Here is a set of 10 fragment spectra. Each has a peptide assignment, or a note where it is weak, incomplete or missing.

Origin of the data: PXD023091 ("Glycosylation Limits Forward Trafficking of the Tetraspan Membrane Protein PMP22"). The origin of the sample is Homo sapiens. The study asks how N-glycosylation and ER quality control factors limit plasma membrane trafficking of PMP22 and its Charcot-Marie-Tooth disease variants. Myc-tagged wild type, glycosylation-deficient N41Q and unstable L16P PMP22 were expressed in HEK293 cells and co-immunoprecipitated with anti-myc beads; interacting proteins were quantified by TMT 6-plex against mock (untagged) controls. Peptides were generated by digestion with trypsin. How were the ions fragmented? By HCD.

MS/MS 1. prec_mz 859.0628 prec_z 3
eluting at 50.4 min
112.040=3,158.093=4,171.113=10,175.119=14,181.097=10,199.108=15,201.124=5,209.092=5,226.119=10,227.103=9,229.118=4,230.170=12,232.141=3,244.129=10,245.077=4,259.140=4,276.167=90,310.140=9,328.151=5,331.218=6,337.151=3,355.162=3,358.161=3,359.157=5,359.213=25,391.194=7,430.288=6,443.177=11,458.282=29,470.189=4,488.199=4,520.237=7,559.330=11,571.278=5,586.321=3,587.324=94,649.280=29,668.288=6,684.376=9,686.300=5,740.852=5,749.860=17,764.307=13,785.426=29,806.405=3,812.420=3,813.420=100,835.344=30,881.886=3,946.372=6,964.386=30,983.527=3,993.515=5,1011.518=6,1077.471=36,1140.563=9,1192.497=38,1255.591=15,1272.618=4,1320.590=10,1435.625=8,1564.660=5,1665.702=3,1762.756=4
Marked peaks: y1-NH3 = 158.093, y1 = 175.119, a2 = 201.124, b2 = 229.118, tag ion = 230.170, y2-NH3 = 259.140, y2 = 276.167, int(EPT-H2O) = 310.140, int(EPT) = 328.151, b3 = 358.161, y3 = 391.194, int(PTED) = 443.177, y4 = 520.237, y5 = 649.280, b11-H2O²⁺ = 740.852, b11²⁺ = 749.860, y6 = 764.307, b12²⁺ = 806.405, y7 = 835.344, y8-H2O = 946.372, y8 = 964.386, y9 = 1077.471, y10 = 1192.497
Peptide: EVEPEPTEDK[TMT6plex]DLEADEEDTR (confident, 99%)
Monoisotopic mass: 2574.1660 Da; Mass error: +0.2 ppm; Bonds covered: 12 of 19; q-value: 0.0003; Neutral mass: 2574.167 Da

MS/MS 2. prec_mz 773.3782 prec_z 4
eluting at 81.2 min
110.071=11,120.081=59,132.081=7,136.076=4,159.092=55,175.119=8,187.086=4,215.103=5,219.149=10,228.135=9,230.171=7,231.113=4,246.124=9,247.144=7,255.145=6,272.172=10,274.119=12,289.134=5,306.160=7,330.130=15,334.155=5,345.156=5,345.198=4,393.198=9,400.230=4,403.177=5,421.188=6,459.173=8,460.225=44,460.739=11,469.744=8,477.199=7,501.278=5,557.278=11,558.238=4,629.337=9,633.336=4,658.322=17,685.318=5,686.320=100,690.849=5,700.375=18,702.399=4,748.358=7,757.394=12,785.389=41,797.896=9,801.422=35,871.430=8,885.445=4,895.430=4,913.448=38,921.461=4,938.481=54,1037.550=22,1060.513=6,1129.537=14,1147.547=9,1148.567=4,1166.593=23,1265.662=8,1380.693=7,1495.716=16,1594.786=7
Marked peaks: no ion series assigned
Peptide: not identified
Neutral mass: 3089.484 Da

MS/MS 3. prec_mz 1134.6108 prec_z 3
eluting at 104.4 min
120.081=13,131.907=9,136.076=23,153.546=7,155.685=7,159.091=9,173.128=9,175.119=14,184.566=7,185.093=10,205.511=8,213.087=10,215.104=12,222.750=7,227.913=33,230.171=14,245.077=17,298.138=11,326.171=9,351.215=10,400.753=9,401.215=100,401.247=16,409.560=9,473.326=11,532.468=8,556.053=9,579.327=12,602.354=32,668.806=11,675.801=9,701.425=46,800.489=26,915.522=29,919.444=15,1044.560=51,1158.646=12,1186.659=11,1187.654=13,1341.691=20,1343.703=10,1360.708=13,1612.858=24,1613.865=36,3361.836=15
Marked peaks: imm(F) = 120.081, y1 = 175.119, int(PD-CO) = 185.093, int(PD) = 213.087, int(VD) = 215.104, tag ion = 230.171, int(DE) = 245.077, int(LPD) = 326.171, y3 = 401.215, b3 = 602.354, b4 = 701.425, b5 = 800.489, b6 = 915.522, b7 = 1044.560, y10 = 1186.659, y10 iso1 = 1187.654, b10-H2O = 1341.691, y14 = 1612.858, y14 iso1 = 1613.865
Peptide: [TMT6plex]-MIQVVDEIDSITTLPDLTPLFISIDPER isolated at M+2 (fairly confident, 90%)
Monoisotopic mass: 3398.8098 Da; Bonds covered: 9 of 27; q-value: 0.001; Neutral mass: 3400.811 Da (M+2 peak)

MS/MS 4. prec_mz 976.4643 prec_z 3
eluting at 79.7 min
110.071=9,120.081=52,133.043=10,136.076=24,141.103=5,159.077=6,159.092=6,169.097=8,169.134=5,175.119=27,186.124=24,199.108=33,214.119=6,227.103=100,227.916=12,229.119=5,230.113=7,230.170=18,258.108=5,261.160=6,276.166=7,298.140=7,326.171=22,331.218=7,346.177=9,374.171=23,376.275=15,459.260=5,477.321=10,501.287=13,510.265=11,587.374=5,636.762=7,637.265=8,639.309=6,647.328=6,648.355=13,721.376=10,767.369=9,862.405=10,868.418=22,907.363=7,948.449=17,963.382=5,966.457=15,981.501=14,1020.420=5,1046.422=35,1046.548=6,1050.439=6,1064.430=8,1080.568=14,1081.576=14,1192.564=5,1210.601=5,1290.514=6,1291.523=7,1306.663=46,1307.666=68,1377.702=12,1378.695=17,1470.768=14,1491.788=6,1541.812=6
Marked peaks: imm(F) = 120.081, imm(C(cam)) = 133.043, imm(Y) = 136.076, y1 = 175.119, tag ion = 230.170, y2 = 276.166, int(APE) = 298.140, int(PEV) = 326.171, b1 = 331.218, int(PEF) = 374.171, b3-H3PO4 = 501.287, y4 = 510.265, y5 = 639.309, b4-H3PO4 = 648.355, y6 = 767.369, y7 = 868.418, b6 = 963.382, b7-H3PO4 = 966.457, y8 = 981.501, b7-H2O = 1046.422, b7 = 1064.430, y9 = 1080.568, y9 iso1 = 1081.576, b9-H3PO4 = 1192.564, b9 = 1290.514, b9 iso1 = 1291.523, y11 = 1306.663, y11 iso1 = 1307.666, y12 = 1377.702, y12 iso1 = 1378.695
Peptide: [TMT6plex]-TS[Phospho]TFC[Carbamidomethyl]GTPEFLAPEVLTQEAYTR (tentative, 55%); [TMT6plex]-TST[Phospho]FC[Carbamidomethyl]GTPEFLAPEVLTQEAYTR (tentative, 40%)
Neutral mass: 2926.371 Da

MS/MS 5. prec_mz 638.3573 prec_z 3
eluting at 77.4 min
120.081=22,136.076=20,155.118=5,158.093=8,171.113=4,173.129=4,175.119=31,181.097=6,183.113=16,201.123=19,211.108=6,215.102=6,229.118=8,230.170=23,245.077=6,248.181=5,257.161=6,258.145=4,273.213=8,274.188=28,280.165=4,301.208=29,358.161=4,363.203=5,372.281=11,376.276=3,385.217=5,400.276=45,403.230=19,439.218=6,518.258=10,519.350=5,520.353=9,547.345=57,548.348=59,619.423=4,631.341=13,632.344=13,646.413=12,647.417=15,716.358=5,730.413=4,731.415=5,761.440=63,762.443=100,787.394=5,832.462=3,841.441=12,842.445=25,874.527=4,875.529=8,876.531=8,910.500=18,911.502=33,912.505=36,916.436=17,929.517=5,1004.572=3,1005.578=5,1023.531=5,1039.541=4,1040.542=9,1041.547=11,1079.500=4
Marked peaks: imm(F) = 120.081, int(T[Dehydrated]V-CO) = 155.118, y1-NH3 = 158.093, y1 = 175.119, int(PT[Dehydrated]) = 181.097, int(T[Dehydrated]V) = 183.113, int(DL-CO) = 201.123, int(VD) = 215.102, int(DL) = 229.118, tag ion = 230.170, int(DE) = 245.077, y2-NH3 = 257.161, a1 = 273.213, y2 = 274.188, int(PT[Dehydrated]V) = 280.165, b1 = 301.208, int(DLE) = 358.161, a2 = 372.281, y3-H2O = 385.217, b2 = 400.276, y3 = 403.230, y4 = 518.258, a3 = 519.350, b3 = 547.345, y5 = 631.341, b4 = 646.413, y6 = 730.413, b5 = 761.440, b6 = 874.527, y8 = 910.500, y9 = 1039.541
Peptide: [TMT6plex]-AVFVDLEPT[Dehydrated]VIDEVR (fairly confident, 85%)
Monoisotopic mass: 1912.0509 Da; Mass error: -0.4 ppm; Bonds covered: 13 of 14; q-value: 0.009; Neutral mass: 1912.050 Da

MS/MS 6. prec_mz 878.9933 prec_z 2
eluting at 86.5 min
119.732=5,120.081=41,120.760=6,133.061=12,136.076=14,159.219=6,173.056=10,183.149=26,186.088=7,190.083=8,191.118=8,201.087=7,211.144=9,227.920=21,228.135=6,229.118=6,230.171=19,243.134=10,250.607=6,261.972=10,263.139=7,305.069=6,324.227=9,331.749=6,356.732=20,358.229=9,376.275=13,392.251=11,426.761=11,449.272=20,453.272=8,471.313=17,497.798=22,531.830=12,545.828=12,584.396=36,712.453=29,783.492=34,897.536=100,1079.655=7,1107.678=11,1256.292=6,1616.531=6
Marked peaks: imm(F) = 120.081, y1 = 133.061, y2-NH3 = 173.056, int(PI-CO) = 183.149, int(AN) = 186.088, y2 = 190.083, int(EA) = 201.087, int(PI) = 211.144, tag ion = 230.171, int(LE) = 243.134, int(PIL) = 324.227, b1 = 358.229, int(PILE) = 453.272, b2 = 471.313, b3 = 584.396, b4 = 712.453, b5 = 783.492, b6 = 897.536, b8 = 1107.678
Peptide: [TMT6plex]-QLLQANPILEAFGN (confident, 98%)
Monoisotopic mass: 1755.9722 Da; Mass error: -0.1 ppm; Bonds covered: 9 of 13; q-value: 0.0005; Neutral mass: 1755.972 Da

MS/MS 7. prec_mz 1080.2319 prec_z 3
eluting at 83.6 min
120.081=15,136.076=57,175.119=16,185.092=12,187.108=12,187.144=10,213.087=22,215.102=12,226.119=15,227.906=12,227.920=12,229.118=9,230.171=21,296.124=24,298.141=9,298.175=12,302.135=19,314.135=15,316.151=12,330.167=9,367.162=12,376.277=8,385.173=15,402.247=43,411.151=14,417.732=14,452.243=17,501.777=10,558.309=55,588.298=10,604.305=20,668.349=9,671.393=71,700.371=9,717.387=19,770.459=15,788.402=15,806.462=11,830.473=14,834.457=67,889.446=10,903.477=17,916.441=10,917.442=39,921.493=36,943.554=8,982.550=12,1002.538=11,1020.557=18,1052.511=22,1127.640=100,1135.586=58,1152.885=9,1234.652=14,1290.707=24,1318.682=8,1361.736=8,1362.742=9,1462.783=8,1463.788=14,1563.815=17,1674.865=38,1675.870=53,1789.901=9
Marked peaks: imm(Y) = 136.076, y1 = 175.119, int(PS) = 185.092, int(SV) = 187.108, int(DP) = 213.087, int(VD) = 215.102, int(LD) = 229.118, tag ion = 230.171, int(PDT-H2O) = 296.124, int(DVT-H2O) = 298.141, int(PSL) = 298.175, int(SVD) = 302.135, int(PDT) = 314.135, int(DVT) = 316.151, int(TLD) = 330.167, int(PDTA) = 385.173, y3 = 402.247, b3 = 558.309, y5 = 604.305, b4 = 671.393, y6 = 717.387, a5 = 806.462, y7 = 830.473, b5 = 834.457, b6-H2O = 903.477, b6 = 921.493, y8 = 943.554, b7-H2O = 1002.538, b7 = 1020.557, y10 = 1127.640, b8 = 1135.586, b9 = 1234.652, y11 = 1290.707, b10-NH3 = 1318.682, y12 = 1361.736, y12 iso1 = 1362.742, y13 = 1462.783, y13 iso1 = 1463.788, b12 = 1563.815, y15 = 1674.865, y15 iso1 = 1675.870, y16 = 1789.901
Peptide: [TMT6plex]-EAQLYSVDVTLDPDTAYPSLILSDNLR isolated at M+1 (confident, 99%)
Monoisotopic mass: 3236.6655 Da; Bonds covered: 19 of 26; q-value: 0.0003; Neutral mass: 3237.674 Da (M+1 peak)

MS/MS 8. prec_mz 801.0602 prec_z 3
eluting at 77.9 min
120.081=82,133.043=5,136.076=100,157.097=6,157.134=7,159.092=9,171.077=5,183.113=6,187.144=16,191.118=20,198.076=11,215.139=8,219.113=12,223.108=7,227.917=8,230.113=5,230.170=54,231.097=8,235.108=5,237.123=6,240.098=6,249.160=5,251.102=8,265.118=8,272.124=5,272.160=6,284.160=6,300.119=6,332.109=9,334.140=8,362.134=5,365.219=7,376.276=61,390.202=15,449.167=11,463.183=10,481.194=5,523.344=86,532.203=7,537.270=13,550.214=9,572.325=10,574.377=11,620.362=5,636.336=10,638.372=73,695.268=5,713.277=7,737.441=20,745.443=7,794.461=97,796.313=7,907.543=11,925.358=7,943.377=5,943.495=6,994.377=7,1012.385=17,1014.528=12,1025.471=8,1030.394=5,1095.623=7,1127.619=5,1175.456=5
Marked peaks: imm(F) = 120.081, imm(Y) = 136.076, int(GV) = 157.097, int(TI-CO) = 187.144, a2 = 191.118, int(TI) = 215.139, b2 = 219.113, int(SY-CO) = 223.108, tag ion = 230.170, int(TE) = 231.097, int(TY-CO) = 237.123, int(SY) = 251.102, int(TY) = 265.118, int(GVD) = 272.124, int(TIG) = 272.160, int(DDT) = 332.109, b3 = 334.140, y1 = 376.276, b4 = 449.167, int(DTYT) = 481.194, y2 = 523.344, b5-H2O = 532.203, b5 = 550.214, y3-H2O = 620.362, y3 = 638.372, b6-H2O = 695.268, b6 = 713.277, y4 = 737.441, y5 = 794.461, b7-H2O = 796.313, y6 = 907.543, b8-H2O = 925.358, b8 = 943.377, b9-H2O = 1012.385, b9 = 1030.394, y8 = 1095.623, b10-H2O = 1175.456
Peptide: FADDTYTESYISTIGVDFK[TMT6plex] (confident, 99%)
Monoisotopic mass: 2400.1576 Da; Mass error: +0.5 ppm; Bonds covered: 14 of 18; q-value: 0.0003; Neutral mass: 2400.159 Da

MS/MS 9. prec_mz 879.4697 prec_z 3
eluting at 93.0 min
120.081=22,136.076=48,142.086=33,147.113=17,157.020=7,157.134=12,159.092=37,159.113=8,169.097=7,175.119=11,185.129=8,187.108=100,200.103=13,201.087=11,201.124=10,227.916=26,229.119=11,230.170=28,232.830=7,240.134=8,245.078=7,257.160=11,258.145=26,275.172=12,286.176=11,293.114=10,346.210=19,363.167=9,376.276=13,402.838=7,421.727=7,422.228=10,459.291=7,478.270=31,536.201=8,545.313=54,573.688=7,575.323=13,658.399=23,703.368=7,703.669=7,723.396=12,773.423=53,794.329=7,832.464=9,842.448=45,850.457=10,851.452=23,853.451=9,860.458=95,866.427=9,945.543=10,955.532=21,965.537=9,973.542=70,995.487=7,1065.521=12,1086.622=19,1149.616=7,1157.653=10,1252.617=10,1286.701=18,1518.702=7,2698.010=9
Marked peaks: imm(Y) = 136.076, y1 = 175.119, tag ion = 230.170, int(AQY) = 363.167, int(QYED) = 536.201, b3 = 545.313, b4 = 658.399, b5 = 773.423, a6 = 832.464, b6-H2O = 842.448, b6 = 860.458, a7 = 945.543, b7-H2O = 955.532, b7 = 973.542, b8 = 1086.622, b9 = 1157.653, b10 = 1286.701
Peptide: [TMT6plex]-SLDLDSIIAEVRAQYEDIAQR isolated at M+2 (fairly confident, 90%)
Monoisotopic mass: 2633.3863 Da; Bonds covered: 9 of 20; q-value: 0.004; Neutral mass: 2635.387 Da (M+2 peak)

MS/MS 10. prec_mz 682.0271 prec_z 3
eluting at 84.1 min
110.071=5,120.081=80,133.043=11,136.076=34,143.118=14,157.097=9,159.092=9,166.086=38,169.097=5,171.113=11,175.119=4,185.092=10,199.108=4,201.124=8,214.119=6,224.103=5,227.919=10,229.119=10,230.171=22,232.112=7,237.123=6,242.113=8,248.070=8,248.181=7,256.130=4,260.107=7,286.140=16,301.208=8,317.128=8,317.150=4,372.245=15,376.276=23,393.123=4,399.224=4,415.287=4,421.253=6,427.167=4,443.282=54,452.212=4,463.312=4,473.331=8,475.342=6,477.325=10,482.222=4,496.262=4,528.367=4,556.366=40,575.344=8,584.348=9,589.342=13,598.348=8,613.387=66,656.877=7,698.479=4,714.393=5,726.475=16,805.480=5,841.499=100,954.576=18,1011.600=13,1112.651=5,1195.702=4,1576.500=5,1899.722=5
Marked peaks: imm(F) = 120.081, imm(C(cam)) = 133.043, imm(Y) = 136.076, int(IG-CO) = 143.118, int(VG) = 157.097, y1 = 166.086, int(IG) = 171.113, int(ID-CO) = 201.124, int(ID) = 229.119, tag ion = 230.171, int(C[Carbamidomethyl]V-CO) = 232.112, int(SC[Carbamidomethyl]) = 248.070, int(C[Carbamidomethyl]V) = 260.107, int(GID) = 286.140, b1 = 301.208, int(C[Carbamidomethyl]VG) = 317.128, b2 = 372.245, int(IGID) = 399.224, a3 = 415.287, b3 = 443.282, b4 = 556.366, b5 = 613.387, a6 = 698.479, b6 = 726.475, b7 = 841.499, b8 = 954.576, b9 = 1011.600, b10 = 1112.651
Peptide: [TMT6plex]-AAAIGIDLGTTYSC[Carbamidomethyl]VGVF (confident, 99%)
Monoisotopic mass: 2043.0550 Da; Mass error: +2.2 ppm; Bonds covered: 11 of 17; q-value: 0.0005; Neutral mass: 2043.059 Da